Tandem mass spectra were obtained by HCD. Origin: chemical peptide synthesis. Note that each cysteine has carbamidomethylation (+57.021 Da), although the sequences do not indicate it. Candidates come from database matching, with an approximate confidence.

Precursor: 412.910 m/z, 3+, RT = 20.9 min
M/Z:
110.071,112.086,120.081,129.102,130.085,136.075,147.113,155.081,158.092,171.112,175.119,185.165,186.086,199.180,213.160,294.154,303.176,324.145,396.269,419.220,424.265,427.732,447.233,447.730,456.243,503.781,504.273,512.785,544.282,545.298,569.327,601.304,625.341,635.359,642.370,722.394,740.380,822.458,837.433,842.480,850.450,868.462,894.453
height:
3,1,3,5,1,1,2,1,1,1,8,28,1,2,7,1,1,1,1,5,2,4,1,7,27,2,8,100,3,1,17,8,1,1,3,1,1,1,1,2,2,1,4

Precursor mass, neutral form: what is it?
Applying (m/z − 1.00728) × 3 yields 1235.708 Da.

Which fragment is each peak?
y1 175.119 | y2 303.176 | y4 447.233 | y5 544.282 | y6 601.304 | y8^2 427.732 | y9^2 456.243 | y10^2 512.785 | y11^2 569.327 | b2 213.160 | b9^2 424.265 | y1-17 158.092 | y7-17 740.380 | y8-17 837.433 | y8-17^2 419.220 | y9-17 894.453 | y9-17^2 447.730 | y10-18^2 503.781 | y10-17^2 504.273 | a2 185.165 | internal-GP 155.081 | internal-IG 171.112 | immonium R-17 112.086

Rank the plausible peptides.
  VIIGPRGPGSQR	0.99

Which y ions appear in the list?
y1, y2, y4, y5, y6, y8, y9, y10 and y11.

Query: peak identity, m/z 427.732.
It is y8^2 at m/z 427.732: the last 8 residues (PRGPGSQR), charge 2+.

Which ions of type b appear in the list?
b2 and b9.